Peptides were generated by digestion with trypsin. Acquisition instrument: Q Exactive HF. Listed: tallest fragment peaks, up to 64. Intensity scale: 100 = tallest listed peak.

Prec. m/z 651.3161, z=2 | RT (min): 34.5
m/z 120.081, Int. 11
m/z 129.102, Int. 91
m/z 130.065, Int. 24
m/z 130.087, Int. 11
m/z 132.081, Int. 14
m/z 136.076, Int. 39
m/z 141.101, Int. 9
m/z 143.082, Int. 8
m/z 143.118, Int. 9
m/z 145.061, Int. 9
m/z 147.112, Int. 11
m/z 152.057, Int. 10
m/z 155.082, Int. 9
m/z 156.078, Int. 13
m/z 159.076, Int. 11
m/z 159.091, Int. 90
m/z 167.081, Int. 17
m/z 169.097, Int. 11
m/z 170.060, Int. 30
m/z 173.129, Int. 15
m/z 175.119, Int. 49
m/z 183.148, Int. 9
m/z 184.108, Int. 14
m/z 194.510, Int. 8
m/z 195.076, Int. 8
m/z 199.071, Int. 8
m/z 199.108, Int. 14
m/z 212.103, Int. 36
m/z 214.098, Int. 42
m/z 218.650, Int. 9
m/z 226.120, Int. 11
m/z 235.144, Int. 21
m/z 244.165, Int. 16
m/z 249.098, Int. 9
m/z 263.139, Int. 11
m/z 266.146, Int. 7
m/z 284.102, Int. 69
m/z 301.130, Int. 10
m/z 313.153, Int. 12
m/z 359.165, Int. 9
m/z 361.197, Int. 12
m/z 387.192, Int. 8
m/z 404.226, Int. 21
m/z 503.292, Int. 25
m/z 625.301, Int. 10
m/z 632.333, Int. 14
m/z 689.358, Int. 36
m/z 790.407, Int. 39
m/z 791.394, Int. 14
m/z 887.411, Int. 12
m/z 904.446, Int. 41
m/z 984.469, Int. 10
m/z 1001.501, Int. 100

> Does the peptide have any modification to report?
No modification to report.

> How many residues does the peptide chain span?
A total of 11 residues.

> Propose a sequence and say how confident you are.
WNPNTGEVTQR (prob. 99%)

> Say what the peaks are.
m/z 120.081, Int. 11 [unknown]
m/z 129.102, Int. 91 [unknown]
m/z 130.065, Int. 24 [unknown]
m/z 130.087, Int. 11 [unknown]
m/z 132.081, Int. 14 [unknown]
m/z 136.076, Int. 39 [unknown]
m/z 141.101, Int. 9 [unknown]
m/z 143.082, Int. 8 [unknown]
m/z 143.118, Int. 9 [unknown]
m/z 145.061, Int. 9 [unknown]
m/z 147.112, Int. 11 [unknown]
m/z 152.057, Int. 10 [unknown]
m/z 155.082, Int. 9 [unknown]
m/z 156.078, Int. 13 [unknown]
m/z 159.076, Int. 11 [int TG]
m/z 159.091, Int. 90 [imm W]
m/z 167.081, Int. 17 [unknown]
m/z 169.097, Int. 11 [unknown]
m/z 170.060, Int. 30 [unknown]
m/z 173.129, Int. 15 [unknown]
m/z 175.119, Int. 49 [y1]
m/z 183.148, Int. 9 [unknown]
m/z 184.108, Int. 14 [int NP-CO]
m/z 194.510, Int. 8 [unknown]
m/z 195.076, Int. 8 [unknown]
m/z 199.071, Int. 8 [unknown]
m/z 199.108, Int. 14 [unknown]
m/z 212.103, Int. 36 [int NP]
m/z 214.098, Int. 42 [unknown]
m/z 218.650, Int. 9 [unknown]
m/z 226.120, Int. 11 [unknown]
m/z 235.144, Int. 21 [unknown]
m/z 244.165, Int. 16 [unknown]
m/z 249.098, Int. 9 [unknown]
m/z 263.139, Int. 11 [unknown]
m/z 266.146, Int. 7 [unknown]
m/z 284.102, Int. 69 [b2-NH3]
m/z 301.130, Int. 10 [b2]
m/z 313.153, Int. 12 [int PNT]
m/z 359.165, Int. 9 [unknown]
m/z 361.197, Int. 12 [unknown]
m/z 387.192, Int. 8 [unknown]
m/z 404.226, Int. 21 [y3]
m/z 503.292, Int. 25 [y4]
m/z 625.301, Int. 10 [unknown]
m/z 632.333, Int. 14 [y5]
m/z 689.358, Int. 36 [y6]
m/z 790.407, Int. 39 [y7]
m/z 791.394, Int. 14 [unknown]
m/z 887.411, Int. 12 [unknown]
m/z 904.446, Int. 41 [y8]
m/z 984.469, Int. 10 [y9-NH3]
m/z 1001.501, Int. 100 [y9]

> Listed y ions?
y1, y3, y4, y5, y6, y7, y8 and y9.

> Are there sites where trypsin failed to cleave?
None.

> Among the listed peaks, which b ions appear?
b2.